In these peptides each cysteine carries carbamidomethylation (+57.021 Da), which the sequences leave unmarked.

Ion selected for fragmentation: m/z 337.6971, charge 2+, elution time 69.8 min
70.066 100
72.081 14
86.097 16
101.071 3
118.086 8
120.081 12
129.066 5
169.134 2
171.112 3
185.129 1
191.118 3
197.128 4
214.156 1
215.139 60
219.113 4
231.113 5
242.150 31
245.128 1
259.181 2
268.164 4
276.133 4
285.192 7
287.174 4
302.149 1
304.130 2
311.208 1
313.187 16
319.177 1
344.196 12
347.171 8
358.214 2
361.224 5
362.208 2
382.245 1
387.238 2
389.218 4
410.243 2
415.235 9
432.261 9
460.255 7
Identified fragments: 118.086 y1+; 215.139 y2+; 362.208 y3+; 129.066 b2+; 242.150 b3+; 313.187 b4+; 460.255 b5+; 197.128 y2-H2O+; 344.196 y3-H2O+; 415.235 y4-H2O+; 101.071 a2+; 214.156 a3+; 285.192 a4+; 432.261 a5+; 171.112 int GL; 185.129 int LA; 191.118 int AF-CO; 219.113 int AF; 245.128 int FP; 389.218 int GLAF; 70.066 immonium P; 72.081 immonium V; 86.097 immonium L/I; 120.081 immonium F
Proposed peptide: AGLAFPV [0.95]
Modified residues: none
Molecular formula: C33H51N7O8
Cleavage: one end was not made by the enzyme
Order taken from the database: A1-G2

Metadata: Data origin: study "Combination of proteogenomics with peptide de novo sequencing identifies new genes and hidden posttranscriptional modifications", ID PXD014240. The sample derives from Sordaria macrospora. The sample: strain: R19027 (wild type); genotype: wild type; genome: PRJNA391581; material: mycelium; time: 7 days; medium: BMM liquid medium; method: trypsin digestion, pH 8. Peptides were produced with trypsin as the protease.